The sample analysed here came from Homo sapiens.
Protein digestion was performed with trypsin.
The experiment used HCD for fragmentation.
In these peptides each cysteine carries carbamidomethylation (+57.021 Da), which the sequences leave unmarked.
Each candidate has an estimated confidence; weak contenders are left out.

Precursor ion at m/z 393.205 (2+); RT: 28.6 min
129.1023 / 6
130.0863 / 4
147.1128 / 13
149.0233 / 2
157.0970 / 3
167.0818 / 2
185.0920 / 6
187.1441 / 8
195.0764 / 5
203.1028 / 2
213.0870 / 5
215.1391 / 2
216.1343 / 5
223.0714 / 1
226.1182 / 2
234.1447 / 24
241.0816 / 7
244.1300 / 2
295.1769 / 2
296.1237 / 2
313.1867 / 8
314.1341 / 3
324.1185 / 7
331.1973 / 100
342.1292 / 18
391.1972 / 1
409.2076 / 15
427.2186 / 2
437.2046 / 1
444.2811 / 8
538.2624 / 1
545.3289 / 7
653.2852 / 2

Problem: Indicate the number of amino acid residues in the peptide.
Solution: Number of residues: 7.

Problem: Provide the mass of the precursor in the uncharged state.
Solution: 784.395 Da; that is (m/z − 1.00728) times 2.

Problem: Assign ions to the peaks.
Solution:
m/z 147.1128: y1 +K
m/z 234.1447: y2 +S
m/z 331.1973: y3 +P
m/z 444.2811: y4 +L
m/z 545.3289: y5 +T
m/z 241.0816: b2 +[-17.0265]-QE
m/z 342.1292: b3 +T
m/z 129.1023: y1-H2O
m/z 130.0863: y1-NH3
m/z 216.1343: y2-H2O
m/z 313.1867: y3-H2O
m/z 223.0714: b2-H2O
m/z 324.1185: b3-H2O
m/z 437.2046: b4-H2O
m/z 213.0870: a2
m/z 314.1341: a3
m/z 157.0970: internal PS-CO
m/z 167.0818: internal PS-H2O
m/z 185.0920: internal PS
m/z 187.1441: internal TL-CO
m/z 215.1391: internal TL

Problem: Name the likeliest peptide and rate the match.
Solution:
#1 [-17.0265]-QETLPSK: firm

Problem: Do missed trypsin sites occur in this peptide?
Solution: No missed sites.

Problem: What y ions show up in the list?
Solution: y1, y2, y3, y4 and y5.

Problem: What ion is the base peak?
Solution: Identity of m/z 331.1973: y3 - the last 3 residues (PSK), charge 1+.